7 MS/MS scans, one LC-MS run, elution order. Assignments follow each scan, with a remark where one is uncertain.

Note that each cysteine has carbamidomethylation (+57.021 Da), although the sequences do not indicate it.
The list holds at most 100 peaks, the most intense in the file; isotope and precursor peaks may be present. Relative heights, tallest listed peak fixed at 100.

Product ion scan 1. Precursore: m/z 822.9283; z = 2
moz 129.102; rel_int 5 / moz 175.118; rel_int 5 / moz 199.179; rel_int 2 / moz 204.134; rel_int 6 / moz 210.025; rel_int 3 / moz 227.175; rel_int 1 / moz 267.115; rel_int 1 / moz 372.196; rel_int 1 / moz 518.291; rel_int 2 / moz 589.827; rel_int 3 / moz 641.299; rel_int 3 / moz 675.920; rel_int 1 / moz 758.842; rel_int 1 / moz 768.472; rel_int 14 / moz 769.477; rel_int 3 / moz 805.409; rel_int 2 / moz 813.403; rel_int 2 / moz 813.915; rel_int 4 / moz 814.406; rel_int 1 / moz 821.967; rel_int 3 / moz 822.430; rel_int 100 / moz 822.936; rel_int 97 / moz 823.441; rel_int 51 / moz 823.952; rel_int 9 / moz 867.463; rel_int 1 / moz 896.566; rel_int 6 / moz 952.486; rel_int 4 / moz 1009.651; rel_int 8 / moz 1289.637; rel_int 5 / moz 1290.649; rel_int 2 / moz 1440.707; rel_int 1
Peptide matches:
1. SGARPGDLLCVGGSLGK isolated at M+1 (probable)
Calculated monoisotopic mass: 1642.8461 Da; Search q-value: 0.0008; Precursor neutral mass: 1643.842 Da (M+1 peak); Order taken from the database: S1-R4, P5-D7, C10-V11, G12-L15, G16-K17
Interpreted peaks: {"822.430": "precursor++", "822.936": "precursor++ 13C", "823.441": "precursor++ 13C2", "204.134": "y2", "129.102": "y1-H2O", "813.915": "precursor-NH3++", "641.299": "b7", "518.291": "y6", "372.196": "b4", "867.463": "b9", "1440.707": "b15"}

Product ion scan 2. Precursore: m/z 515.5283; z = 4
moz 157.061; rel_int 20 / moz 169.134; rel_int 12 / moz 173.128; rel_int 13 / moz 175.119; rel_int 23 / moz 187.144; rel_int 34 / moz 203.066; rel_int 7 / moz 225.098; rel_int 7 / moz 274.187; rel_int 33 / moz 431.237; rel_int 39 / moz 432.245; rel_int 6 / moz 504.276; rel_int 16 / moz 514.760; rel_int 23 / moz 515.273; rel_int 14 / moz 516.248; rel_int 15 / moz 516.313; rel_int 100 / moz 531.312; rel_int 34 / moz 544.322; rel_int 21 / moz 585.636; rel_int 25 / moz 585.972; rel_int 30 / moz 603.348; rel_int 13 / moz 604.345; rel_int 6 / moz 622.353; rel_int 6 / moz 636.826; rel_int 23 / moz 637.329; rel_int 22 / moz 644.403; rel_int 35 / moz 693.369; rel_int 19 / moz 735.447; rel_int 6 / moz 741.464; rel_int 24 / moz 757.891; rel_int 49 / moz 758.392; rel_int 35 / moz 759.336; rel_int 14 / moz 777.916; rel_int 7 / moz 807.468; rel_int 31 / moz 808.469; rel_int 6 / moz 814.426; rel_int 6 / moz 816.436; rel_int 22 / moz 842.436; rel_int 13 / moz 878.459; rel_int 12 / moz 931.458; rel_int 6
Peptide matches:
1. WRTEADLRPFLEIQQR isolated at M+1 (probable)
Calculated monoisotopic mass: 2057.0807 Da; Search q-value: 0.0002; Precursor neutral mass: 2058.084 Da (M+1 peak); Order taken from the database: W1-D6, L7-F10
Interpreted peaks: {"757.891": "b12++", "431.237": "y3", "758.392": "b12++ 13C", "585.972": "b14+++", "636.826": "b10++", "175.119": "y1", "637.329": "b10++ 13C", "544.322": "y4", "693.369": "b11++", "515.273": "precursor++++", "759.336": "b6", "878.459": "b14++", "814.426": "b13++", "432.245": "y3 13C"}

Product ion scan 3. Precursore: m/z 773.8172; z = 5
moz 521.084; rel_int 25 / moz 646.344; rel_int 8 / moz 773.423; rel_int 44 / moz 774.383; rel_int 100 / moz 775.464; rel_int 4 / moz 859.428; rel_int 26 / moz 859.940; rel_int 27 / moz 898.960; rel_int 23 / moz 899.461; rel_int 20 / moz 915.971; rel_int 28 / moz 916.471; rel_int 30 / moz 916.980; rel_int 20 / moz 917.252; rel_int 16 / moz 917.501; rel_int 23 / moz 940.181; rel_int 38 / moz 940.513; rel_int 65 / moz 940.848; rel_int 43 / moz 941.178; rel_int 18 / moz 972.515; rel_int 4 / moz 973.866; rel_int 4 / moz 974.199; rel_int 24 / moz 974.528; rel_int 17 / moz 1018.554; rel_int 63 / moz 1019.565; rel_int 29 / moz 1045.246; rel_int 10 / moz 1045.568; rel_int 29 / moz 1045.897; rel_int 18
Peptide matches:
1. AQTETSITLTPGKHTLQLILGDQYHVPFKPSVESK isolated at M+1 (possible)
2. AQTETTLTLTPGKHTLQLVLGDQYHVPFKPSVESK isolated at M+1 (unlikely)
Precursor neutral mass: 3864.050 Da (M+1 peak)
Interpreted peaks (top candidate): {"940.513": "y25+++ 13C", "1018.554": "y9", "940.848": "y25+++ 13C2", "940.181": "y25+++", "916.471": "y16++ 13C", "1019.565": "y9 13C", "915.971": "y16++", "859.428": "y15++", "974.199": "y26+++ 13C", "916.980": "y16++ 13C2", "941.178": "y25+++ 13C3", "974.528": "y26+++ 13C2", "1045.246": "y28+++", "646.344": "y6", "973.866": "y26+++", "972.515": "y17++"}

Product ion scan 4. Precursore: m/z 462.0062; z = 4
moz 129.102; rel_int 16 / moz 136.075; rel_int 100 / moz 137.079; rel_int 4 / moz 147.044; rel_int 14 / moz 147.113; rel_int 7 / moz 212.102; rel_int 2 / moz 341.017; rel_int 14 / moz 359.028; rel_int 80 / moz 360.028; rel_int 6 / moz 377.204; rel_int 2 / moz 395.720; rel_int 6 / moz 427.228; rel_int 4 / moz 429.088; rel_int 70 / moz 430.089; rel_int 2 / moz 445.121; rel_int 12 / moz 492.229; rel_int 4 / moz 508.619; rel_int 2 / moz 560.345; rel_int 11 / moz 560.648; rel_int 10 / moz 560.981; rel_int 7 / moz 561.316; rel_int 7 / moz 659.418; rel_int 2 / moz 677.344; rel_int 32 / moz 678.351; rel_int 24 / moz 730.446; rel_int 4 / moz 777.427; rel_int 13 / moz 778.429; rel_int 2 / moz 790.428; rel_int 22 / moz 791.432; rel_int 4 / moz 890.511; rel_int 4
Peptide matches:
1. YGVGHLVDVLLGKDTEK isolated at M+2 (probable)
Calculated monoisotopic mass: 1841.9887 Da; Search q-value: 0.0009; Precursor neutral mass: 1843.996 Da (M+2 peak); Order taken from the database: G2-V3, G4-L10, G12-K13, T15-E16
Interpreted peaks: {"136.075": "immonium Y", "677.344": "y6", "678.351": "y6 13C", "790.428": "y7", "129.102": "y1-H2O", "560.648": "y16+++", "560.981": "y16+++ 13C", "561.316": "y16+++ 13C2", "147.113": "y1", "395.720": "y7++", "791.432": "y7 13C", "137.079": "immonium Y 13C", "492.229": "y4", "377.204": "y3", "508.619": "y14+++"}

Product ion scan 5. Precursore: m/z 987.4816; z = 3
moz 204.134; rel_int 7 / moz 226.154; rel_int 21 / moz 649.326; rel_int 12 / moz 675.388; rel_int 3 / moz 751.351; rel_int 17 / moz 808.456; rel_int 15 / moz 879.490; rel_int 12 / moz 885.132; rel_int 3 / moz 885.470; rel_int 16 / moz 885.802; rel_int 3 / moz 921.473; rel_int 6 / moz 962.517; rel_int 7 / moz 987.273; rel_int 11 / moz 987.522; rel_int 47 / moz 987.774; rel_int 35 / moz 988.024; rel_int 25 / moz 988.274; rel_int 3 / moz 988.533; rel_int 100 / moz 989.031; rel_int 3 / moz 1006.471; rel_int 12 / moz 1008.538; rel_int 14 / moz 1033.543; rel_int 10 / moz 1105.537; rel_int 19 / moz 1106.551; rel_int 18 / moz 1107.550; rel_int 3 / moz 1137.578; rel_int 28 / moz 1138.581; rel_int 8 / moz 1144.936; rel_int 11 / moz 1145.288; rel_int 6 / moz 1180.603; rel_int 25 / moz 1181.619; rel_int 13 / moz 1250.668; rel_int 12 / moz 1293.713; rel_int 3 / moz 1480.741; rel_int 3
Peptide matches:
1. AHWGLADPSAVTGSETEIEEAFQTTLAK isolated at M+1 (probable)
Calculated monoisotopic mass: 2958.4247 Da; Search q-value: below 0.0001; Precursor neutral mass: 2959.423 Da (M+1 peak); Order taken from the database: A1-D7, P8-A10, T12-E15, T16-E17, F22-K28
Interpreted peaks: {"1137.578": "y10", "1105.537": "b11", "751.351": "b7", "808.456": "y7", "1008.538": "y9", "1006.471": "b10", "1250.668": "y11", "879.490": "y8", "1138.581": "y10 13C", "1480.741": "y13"}

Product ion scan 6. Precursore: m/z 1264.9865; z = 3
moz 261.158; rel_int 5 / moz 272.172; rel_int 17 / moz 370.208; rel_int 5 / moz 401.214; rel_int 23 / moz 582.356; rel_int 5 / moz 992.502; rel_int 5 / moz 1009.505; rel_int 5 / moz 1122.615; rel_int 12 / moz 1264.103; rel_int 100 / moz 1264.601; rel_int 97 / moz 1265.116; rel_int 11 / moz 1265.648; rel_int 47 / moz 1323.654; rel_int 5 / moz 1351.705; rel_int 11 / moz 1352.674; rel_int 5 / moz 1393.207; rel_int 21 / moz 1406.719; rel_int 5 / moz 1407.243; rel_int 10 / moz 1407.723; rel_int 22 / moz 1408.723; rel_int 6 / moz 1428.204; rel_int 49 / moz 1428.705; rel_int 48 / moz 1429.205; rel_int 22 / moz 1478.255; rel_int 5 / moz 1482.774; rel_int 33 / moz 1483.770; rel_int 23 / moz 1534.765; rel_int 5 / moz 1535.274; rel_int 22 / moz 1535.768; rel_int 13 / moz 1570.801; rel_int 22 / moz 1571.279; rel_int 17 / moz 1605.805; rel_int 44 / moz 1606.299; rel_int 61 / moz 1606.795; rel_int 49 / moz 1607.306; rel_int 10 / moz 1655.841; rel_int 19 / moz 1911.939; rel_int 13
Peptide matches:
1. ILQQVAANVAADCLIATN[+0.9840]TSSLSVTQLAASIEHPER (possible)
2. ILQQVAAN[+0.9840]VAADCLIATNTSSLSVTQLAASIEHPER (unlikely)
Precursor neutral mass: 3791.938 Da
Interpreted peaks (top candidate): {"401.214": "y3", "1570.801": "y30++", "1535.274": "y29++", "1393.207": "y26++", "1655.841": "y32++", "1535.768": "y29++ 13C", "1122.615": "y10", "1351.705": "y12", "582.356": "b5", "370.208": "int LQQ", "1009.505": "y9", "992.502": "y9-NH3", "1478.255": "y28++"}

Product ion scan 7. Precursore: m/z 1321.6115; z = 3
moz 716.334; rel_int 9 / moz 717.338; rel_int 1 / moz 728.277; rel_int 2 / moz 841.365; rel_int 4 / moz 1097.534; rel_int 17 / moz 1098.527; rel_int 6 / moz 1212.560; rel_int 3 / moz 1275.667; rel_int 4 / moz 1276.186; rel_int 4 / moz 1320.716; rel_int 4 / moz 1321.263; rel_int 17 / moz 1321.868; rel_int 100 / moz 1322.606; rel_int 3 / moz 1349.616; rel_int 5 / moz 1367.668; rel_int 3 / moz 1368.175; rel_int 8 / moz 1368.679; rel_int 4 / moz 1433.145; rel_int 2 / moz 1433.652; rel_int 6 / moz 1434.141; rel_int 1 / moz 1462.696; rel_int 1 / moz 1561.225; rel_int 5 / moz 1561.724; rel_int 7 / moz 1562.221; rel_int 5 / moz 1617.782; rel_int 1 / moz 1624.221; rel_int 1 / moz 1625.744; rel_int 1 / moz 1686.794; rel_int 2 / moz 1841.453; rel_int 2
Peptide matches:
1. MWDSAHLSGGNAAYVEELYELYLHDPNAVPEEWR isolated at M+1 (probable)
Calculated monoisotopic mass: 3960.8054 Da; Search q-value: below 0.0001; Precursor neutral mass: 3961.813 Da (M+1 peak); Order taken from the database: M1-H6, S8-L21, P26-V29, P30-R34
Interpreted peaks: {"1321.263": "precursor+++", "1097.534": "y9", "716.334": "y5", "1561.724": "y27++ 13C", "1098.527": "y9 13C", "1433.652": "b25++ 13C", "1562.221": "y27++ 13C2", "1561.225": "y27++", "1349.616": "y11", "841.365": "b7", "1212.560": "y10", "1433.145": "b25++", "728.277": "b6", "1625.744": "y13", "1462.696": "y12", "1617.782": "y28++", "1434.141": "b25++ 13C2", "717.338": "y5 13C"}

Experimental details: The sample material stems from Pseudomonas putida KT2440. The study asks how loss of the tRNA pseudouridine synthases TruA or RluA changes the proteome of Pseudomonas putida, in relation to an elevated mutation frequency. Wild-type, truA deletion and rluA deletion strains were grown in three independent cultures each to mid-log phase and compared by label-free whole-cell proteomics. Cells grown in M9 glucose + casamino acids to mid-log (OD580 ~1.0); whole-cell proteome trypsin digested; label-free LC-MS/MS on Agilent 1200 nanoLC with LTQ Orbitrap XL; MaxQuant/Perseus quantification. Conditions of this sample: strain: PaW85 (KT2440 isogenic); material: whole cells; genotype: rluA deletion; medium: M9 glucose + casamino acids; time: mid-log phase. Peptides were generated by digestion with trypsin. Note that the instrument was LTQ Orbitrap XL.